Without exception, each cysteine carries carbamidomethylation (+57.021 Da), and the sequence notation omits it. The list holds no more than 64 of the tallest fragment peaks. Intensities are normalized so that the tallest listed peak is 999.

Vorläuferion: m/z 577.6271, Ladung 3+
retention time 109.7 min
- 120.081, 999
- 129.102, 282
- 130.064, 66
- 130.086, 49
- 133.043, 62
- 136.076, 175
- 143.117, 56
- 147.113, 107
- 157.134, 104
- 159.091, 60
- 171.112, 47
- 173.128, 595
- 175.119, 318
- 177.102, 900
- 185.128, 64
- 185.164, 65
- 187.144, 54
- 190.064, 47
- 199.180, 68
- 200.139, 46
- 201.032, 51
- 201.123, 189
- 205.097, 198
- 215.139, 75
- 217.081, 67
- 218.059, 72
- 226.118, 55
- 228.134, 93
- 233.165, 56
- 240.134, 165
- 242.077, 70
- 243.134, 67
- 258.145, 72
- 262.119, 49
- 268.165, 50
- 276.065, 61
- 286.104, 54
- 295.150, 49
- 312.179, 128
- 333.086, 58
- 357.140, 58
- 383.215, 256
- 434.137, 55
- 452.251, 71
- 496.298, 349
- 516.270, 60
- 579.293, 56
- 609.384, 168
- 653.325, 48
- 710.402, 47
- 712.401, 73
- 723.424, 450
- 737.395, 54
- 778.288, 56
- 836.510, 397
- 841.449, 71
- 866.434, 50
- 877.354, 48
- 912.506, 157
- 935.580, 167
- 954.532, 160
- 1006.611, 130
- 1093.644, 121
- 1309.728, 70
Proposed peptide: GFGCDTSAVINILAHR, high
Calculated monoisotopic mass: 1729.8570 Da
Precursor mass error: +1.4 ppm
Explained intensity: 66%
Cleavages seen: 13 of 15
Interpreted peaks:
- 120.081, 999 (imm(F))
- 129.102, 282 (?)
- 130.064, 66 (?)
- 130.086, 49 (?)
- 133.043, 62 (imm(C(cam)))
- 136.076, 175 (?)
- 143.117, 56 (int. AV-CO)
- 147.113, 107 (?)
- 157.134, 104 (int. LA-CO)
- 159.091, 60 (?)
- 171.112, 47 (int. AV)
- 173.128, 595 (?)
- 175.119, 318 (y1)
- 177.102, 900 (a2)
- 185.128, 64 (int. LA)
- 185.164, 65 (?)
- 187.144, 54 (?)
- 190.064, 47 (int. GC-CO)
- 199.180, 68 (?)
- 200.139, 46 (int. IN-CO)
- 201.032, 51 (?)
- 201.123, 189 (?)
- 205.097, 198 (b2)
- 215.139, 75 (?)
- 217.081, 67 (int. DT)
- 218.059, 72 (int. GC)
- 226.118, 55 (?)
- 228.134, 93 (int. IN)
- 233.165, 56 (?)
- 240.134, 165 (int. SAV-H2O)
- 242.077, 70 (?)
- 243.134, 67 (?)
- 258.145, 72 (int. SAV)
- 262.119, 49 (b3)
- 268.165, 50 (?)
- 276.065, 61 (int. CD)
- 286.104, 54 (?)
- 295.150, 49 (y2-NH3)
- 312.179, 128 (y2)
- 333.086, 58 (int. GCD)
- 357.140, 58 (?)
- 383.215, 256 (y3)
- 434.137, 55 (int. GCDT)
- 452.251, 71 (?)
- 496.298, 349 (y4)
- 516.270, 60 (?)
- 579.293, 56 (?)
- 609.384, 168 (y5)
- 653.325, 48 (?)
- 710.402, 47 (?)
- 712.401, 73 (?)
- 723.424, 450 (y6)
- 737.395, 54 (?)
- 778.288, 56 (b8-H2O)
- 836.510, 397 (y7)
- 841.449, 71 (?)
- 866.434, 50 (?)
- 877.354, 48 (b9-H2O)
- 912.506, 157 (?)
- 935.580, 167 (y8)
- 954.532, 160 (?)
- 1006.611, 130 (y9)
- 1093.644, 121 (y10)
- 1309.728, 70 (y12)

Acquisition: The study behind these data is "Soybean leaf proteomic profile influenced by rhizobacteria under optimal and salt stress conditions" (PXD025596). Species: Glycine max. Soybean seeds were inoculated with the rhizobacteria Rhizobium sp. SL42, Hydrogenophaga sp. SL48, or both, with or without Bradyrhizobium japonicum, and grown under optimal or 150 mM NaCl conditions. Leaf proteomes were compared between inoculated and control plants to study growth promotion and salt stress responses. Sample conditions: material: leaf; setting: growth chamber, vermiculite; time: 28 days after planting. Digestion was done with trypsin. The experiment used Q Exactive HF as its mass spectrometer.